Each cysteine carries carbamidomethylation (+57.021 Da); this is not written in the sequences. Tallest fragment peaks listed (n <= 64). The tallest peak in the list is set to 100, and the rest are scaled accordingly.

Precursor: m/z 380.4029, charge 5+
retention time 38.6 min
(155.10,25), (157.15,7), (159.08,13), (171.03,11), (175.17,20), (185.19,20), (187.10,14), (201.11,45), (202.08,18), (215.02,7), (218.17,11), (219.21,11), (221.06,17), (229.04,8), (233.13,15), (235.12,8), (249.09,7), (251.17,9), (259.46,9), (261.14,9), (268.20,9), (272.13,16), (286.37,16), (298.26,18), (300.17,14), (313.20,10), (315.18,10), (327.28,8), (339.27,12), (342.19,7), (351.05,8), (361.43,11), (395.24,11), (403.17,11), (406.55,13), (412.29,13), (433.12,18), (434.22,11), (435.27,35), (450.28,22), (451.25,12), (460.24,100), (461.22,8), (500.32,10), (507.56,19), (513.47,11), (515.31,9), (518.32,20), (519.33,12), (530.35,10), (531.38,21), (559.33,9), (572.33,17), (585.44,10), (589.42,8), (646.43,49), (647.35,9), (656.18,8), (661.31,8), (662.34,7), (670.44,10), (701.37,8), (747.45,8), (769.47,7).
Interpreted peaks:
185.19: y1+ +R[Label:13C(6)15N(4)]
298.26: y2+ +L
435.27: y3+ +H
572.33: y4+ +H
701.37: y5+ +E
261.14: b2+ +IF
233.13: a2+
Top hit: IFVGGIK[Label:13C(6)15N(2)]EDTEEHHLR[Label:13C(6)15N(4)] (confidence 0.50) or LFVGGIK[Label:13C(6)15N(2)]EDTEEHHLR[Label:13C(6)15N(4)] (confidence 0.50)
These differ only by I and L, which have the same mass.
Neutral mass: 1896.978 Da

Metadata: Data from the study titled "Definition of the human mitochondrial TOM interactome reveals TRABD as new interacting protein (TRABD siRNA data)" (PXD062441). The sample is from Homo sapiens. Conditions of this sample: strain: HEK293 Flp-In T-REx; material: whole cell lysate; medium: SILAC DMEM high glucose with 10% dialyzed FBS; time: 72 h after siRNA transfection; silac mix: TRABD siRNA versus non-targeting siRNA. Digestion of the proteins employed trypsin. Which instrument and fragmentation? Orbitrap Ascend and HCD. Low-resolution MS/MS; allow 0.5 m/z on fragment masses.